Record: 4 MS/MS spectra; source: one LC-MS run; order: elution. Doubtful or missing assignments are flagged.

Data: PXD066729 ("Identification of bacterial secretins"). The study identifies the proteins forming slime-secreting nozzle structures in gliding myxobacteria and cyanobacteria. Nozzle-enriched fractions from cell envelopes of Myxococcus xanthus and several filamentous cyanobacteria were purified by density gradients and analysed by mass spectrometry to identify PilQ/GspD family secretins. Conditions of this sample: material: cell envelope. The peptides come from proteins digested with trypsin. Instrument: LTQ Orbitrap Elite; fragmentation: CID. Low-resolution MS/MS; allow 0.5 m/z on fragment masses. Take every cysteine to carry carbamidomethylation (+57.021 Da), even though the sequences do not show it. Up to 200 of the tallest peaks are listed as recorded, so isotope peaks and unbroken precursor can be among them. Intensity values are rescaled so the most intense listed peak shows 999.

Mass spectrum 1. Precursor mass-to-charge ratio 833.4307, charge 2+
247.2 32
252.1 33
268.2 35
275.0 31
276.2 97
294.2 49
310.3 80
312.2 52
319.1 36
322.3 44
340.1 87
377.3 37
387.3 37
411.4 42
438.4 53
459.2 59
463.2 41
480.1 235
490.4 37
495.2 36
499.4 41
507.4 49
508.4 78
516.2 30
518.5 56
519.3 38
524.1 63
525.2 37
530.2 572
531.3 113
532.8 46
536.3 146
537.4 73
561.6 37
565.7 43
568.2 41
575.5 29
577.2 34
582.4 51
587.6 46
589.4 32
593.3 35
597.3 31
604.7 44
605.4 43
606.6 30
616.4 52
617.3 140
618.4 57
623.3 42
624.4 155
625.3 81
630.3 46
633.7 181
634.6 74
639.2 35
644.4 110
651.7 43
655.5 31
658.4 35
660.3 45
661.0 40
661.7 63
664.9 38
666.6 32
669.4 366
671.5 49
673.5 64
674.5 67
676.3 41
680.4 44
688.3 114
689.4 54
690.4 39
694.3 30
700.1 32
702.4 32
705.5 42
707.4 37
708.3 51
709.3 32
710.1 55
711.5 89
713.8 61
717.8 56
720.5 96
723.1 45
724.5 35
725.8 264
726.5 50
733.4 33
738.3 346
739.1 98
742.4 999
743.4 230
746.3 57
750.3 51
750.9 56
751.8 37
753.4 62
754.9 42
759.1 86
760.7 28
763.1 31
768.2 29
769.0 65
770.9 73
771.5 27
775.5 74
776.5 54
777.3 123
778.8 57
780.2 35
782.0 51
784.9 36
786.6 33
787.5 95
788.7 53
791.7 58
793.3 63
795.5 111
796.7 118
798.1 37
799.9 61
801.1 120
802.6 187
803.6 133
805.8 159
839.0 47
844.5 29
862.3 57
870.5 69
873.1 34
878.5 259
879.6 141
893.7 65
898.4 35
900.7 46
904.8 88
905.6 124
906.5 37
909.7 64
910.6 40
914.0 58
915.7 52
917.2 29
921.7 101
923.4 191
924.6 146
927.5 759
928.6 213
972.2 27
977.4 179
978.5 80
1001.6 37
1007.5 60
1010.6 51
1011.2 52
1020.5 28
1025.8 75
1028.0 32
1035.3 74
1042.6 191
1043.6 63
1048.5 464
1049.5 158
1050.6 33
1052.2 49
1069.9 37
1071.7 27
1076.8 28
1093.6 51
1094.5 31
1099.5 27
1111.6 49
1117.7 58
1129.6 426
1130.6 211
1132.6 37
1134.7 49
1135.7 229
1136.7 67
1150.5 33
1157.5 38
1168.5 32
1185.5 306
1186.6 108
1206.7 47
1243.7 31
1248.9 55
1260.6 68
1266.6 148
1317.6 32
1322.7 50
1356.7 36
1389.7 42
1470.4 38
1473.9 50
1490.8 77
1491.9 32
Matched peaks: 294.2 [y2-H2O], 310.3 [b3-H2O], 312.2 [y2], 459.2 [y3], 530.2 [y4], 531.3 [y4 iso1], 536.3 [b5], 605.4 [b6-H2O], 623.3 [b6], 633.7 [y11++], 669.4 [y12++], 720.5 [b7-H2O], 725.8 [y13++], 738.3 [b7], 739.1 [b7 iso1], 742.4 [y6], 743.4 [y6 iso1], 795.5 [b8], 870.5 [y7], 923.4 [b9], 927.5 [y8], 928.6 [y8 iso1], 1020.5 [b10], 1042.6 [y9], 1043.6 [y9 iso1], 1111.6 [y10-H2O], 1129.6 [y10], 1130.6 [y10 iso1], 1135.7 [b11], 1136.7 [b11 iso1], 1206.7 [b12], 1266.6 [y11], 1490.8 [b14], 1491.9 [b14 iso1]
Best hit: LTLAHSDGKPDAFHR as its M+1 isotope (near certain)

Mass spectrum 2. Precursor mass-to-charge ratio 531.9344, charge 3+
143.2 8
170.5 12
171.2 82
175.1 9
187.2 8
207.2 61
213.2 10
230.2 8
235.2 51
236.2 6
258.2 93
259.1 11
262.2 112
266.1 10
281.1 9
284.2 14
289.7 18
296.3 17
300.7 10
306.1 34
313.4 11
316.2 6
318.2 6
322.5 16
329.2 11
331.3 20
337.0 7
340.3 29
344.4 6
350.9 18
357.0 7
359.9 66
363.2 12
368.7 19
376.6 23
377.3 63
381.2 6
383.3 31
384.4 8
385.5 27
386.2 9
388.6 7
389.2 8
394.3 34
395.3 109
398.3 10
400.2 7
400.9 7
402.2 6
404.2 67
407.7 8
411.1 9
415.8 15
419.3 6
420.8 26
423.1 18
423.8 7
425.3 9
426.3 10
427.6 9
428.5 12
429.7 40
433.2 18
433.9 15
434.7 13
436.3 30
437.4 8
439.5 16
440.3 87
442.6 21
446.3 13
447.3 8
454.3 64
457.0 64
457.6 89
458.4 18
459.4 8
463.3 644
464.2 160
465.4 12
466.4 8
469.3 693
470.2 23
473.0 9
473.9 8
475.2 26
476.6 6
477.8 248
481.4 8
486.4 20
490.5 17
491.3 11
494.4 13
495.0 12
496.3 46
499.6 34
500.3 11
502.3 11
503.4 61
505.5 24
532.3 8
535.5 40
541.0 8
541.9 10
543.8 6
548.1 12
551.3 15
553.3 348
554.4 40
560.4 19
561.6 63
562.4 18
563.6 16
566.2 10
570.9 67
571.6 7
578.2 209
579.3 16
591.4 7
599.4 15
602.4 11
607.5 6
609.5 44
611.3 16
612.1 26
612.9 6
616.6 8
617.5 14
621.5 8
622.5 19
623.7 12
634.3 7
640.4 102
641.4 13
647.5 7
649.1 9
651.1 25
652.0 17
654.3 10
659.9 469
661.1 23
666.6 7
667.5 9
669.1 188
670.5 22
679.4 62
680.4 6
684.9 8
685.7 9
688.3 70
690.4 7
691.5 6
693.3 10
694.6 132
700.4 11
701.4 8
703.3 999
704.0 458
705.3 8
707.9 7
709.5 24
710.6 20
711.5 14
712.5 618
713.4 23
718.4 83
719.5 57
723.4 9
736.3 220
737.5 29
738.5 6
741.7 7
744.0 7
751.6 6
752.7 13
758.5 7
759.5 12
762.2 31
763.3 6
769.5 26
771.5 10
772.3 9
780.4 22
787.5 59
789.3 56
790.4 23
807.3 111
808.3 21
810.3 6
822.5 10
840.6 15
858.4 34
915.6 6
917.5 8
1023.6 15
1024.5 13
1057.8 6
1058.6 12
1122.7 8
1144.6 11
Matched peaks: 171.2 [b2], 258.2 [b3], 262.2 [y2], 377.3 [y3], 394.3 [b8++], 395.3 [y8-H2O++], 404.2 [y8++], 420.8 [b9-H2O++], 436.3 [b5-H2O], 437.4 [b5-H2O iso1], 454.3 [b5], 464.2 [y4], 465.4 [y4 iso1], 477.8 [y9++], 553.3 [b6], 554.4 [b6 iso1], 570.9 [y11++], 578.2 [y5], 579.3 [y5 iso1], 609.5 [b13++], 640.4 [b7], 641.4 [b7 iso1], 659.9 [y13-H2O++], 669.1 [y13++], 679.4 [y6], 680.4 [y6 iso1], 703.3 [y14-H2O++], 712.5 [y14++], 736.3 [y7], 737.5 [y7 iso1], 787.5 [b8], 807.3 [y8], 808.3 [y8 iso1], 858.4 [b9]
Best hit: AVSPVVSFAGTNSN[Deamidated]SR (likely); AVSPVVSFAGTN[Deamidated]SNSR (long shot)
Same sequence; the site is what is uncertain.

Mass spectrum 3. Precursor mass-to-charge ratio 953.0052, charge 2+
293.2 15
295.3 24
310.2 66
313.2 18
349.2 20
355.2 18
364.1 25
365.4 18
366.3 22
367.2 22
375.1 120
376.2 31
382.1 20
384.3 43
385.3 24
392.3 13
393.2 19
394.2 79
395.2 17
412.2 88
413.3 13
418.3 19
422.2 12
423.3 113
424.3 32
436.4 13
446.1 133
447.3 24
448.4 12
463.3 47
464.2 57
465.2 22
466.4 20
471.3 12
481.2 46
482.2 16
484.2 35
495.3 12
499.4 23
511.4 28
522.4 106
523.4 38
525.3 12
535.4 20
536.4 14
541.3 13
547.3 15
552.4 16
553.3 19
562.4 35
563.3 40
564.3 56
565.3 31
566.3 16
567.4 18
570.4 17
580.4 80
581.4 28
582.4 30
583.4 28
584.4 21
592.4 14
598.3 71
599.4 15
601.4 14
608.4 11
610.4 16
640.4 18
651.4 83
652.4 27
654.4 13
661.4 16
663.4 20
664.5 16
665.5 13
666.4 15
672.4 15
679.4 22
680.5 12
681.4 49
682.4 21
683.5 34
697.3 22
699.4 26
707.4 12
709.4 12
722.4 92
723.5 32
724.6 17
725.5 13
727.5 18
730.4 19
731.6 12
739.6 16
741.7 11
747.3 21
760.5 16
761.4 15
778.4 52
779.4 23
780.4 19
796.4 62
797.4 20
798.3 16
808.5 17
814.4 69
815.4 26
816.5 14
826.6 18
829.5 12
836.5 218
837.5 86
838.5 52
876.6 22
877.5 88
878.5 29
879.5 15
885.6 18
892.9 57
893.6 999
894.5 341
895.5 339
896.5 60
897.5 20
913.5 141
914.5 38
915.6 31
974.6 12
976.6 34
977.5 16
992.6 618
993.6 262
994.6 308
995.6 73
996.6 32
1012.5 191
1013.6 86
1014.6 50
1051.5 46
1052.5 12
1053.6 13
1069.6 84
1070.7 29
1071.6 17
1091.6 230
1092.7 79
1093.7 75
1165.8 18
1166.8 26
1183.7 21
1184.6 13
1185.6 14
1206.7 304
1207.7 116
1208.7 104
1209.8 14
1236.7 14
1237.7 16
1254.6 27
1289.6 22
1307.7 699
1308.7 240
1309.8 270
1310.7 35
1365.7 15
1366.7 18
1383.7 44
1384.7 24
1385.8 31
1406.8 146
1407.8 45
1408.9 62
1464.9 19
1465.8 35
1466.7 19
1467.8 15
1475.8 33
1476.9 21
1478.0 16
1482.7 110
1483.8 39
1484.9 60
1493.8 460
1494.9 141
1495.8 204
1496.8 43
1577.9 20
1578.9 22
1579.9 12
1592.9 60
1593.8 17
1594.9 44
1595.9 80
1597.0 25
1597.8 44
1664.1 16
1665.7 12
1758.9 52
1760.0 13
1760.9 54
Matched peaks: 295.3 [b4-H2O], 310.2 [y2], 384.3 [a5], 394.2 [b5-H2O], 395.2 [b5-H2O iso1], 412.2 [b5], 413.3 [b5 iso1], 423.3 [y3], 424.3 [y3 iso1], 481.2 [b6-H2O], 482.2 [b6-H2O iso1], 499.4 [b6], 522.4 [y4], 523.4 [y4 iso1], 580.4 [b7-H2O], 581.4 [b7-H2O iso1], 598.3 [b7], 599.4 [b7 iso1], 651.4 [y5], 652.4 [y5 iso1], 681.4 [b8-H2O], 682.4 [b8-H2O iso1], 699.4 [b8], 722.4 [y6], 723.5 [y6 iso1], 796.4 [b9-H2O], 797.4 [b9-H2O iso1], 814.4 [b9], 815.4 [b9 iso1], 836.5 [y7], 837.5 [y7 iso1], 893.6 [y8], 894.5 [y8 iso1], 913.5 [b10], 914.5 [b10 iso1], 992.6 [y9], 993.6 [y9 iso1], 994.6 [b11-H2O], 995.6 [b11-H2O iso1], 1012.5 [b11], 1013.6 [b11 iso1], 1051.5 [b12-H2O], 1052.5 [b12-H2O iso1], 1069.6 [b12], 1070.7 [b12 iso1], 1091.6 [y10], 1092.7 [y10 iso1], 1183.7 [b13], 1184.6 [b13 iso1], 1206.7 [y11], 1207.7 [y11 iso1], 1254.6 [b14], 1307.7 [y12], 1308.7 [y12 iso1], 1383.7 [b15], 1384.7 [b15 iso1], 1406.8 [y13], 1407.8 [y13 iso1], 1465.8 [b16-NH3], 1466.7 [b16-NH3 iso1], 1475.8 [y14-H2O], 1476.9 [y14-H2O iso1], 1482.7 [b16], 1483.8 [b16 iso1], 1493.8 [y14], 1494.9 [y14 iso1], 1577.9 [b17-H2O], 1592.9 [y15], 1593.8 [y15 iso1], 1595.9 [b17], 1597.0 [b17 iso1], 1758.9 [b18], 1760.0 [b18 iso1]
Best hit: GPSAVSVTDVVGNAEVLYK (near certain)

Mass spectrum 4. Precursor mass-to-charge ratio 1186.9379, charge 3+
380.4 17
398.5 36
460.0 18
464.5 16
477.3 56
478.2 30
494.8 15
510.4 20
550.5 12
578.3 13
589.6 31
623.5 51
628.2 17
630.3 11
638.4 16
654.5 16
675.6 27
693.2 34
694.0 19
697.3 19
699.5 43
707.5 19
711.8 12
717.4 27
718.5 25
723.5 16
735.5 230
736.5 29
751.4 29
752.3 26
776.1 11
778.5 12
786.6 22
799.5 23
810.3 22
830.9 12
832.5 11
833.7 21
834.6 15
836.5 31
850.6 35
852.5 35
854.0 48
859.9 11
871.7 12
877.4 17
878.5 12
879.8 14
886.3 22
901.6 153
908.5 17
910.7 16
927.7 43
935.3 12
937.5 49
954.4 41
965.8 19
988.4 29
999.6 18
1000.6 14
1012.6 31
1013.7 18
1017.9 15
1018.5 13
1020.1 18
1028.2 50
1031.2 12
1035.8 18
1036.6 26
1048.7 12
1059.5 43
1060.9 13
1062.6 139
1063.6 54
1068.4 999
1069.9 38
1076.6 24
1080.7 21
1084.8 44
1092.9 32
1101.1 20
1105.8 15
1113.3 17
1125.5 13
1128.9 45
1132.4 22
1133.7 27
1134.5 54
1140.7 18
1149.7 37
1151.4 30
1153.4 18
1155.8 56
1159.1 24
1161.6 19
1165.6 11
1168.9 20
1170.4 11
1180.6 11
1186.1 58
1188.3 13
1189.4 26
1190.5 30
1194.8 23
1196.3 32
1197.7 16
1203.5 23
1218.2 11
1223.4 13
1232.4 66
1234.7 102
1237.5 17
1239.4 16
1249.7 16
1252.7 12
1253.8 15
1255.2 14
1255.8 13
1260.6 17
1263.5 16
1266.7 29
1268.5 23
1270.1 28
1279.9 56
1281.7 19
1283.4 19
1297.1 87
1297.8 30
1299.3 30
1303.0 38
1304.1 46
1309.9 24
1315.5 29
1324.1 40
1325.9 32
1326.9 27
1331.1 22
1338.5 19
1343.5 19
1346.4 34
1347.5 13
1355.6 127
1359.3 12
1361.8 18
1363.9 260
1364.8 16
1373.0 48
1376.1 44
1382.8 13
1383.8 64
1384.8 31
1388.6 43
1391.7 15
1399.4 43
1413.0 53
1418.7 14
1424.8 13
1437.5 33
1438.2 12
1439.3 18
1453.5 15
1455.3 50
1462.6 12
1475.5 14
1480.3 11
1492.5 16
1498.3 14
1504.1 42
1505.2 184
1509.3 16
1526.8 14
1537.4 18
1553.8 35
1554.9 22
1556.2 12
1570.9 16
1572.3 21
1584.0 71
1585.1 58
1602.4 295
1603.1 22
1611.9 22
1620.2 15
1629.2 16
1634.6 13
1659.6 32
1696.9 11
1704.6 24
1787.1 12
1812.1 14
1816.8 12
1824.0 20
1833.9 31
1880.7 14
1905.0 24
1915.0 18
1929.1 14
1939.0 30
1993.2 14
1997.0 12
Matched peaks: 717.4 [y5-H2O], 735.5 [y5], 736.5 [y5 iso1], 833.7 [b8], 850.6 [y6], 937.5 [y7], 1036.6 [y8], 1062.6 [y29-H2O+++ or y29-NH3+++], 1068.4 [y29+++], 1132.4 [b22++], 1149.7 [y9], 1266.7 [y22++], 1315.5 [y23++], 1355.6 [b26++], 1363.9 [y24++], 1383.8 [y11], 1384.8 [y11 iso1], 1399.4 [y25++], 1413.0 [b27++], 1505.2 [y27++], 1659.6 [y30++]
Best hit: QLDPPPNAPPPLINHFGGISISFIVSDPWYNR (very likely)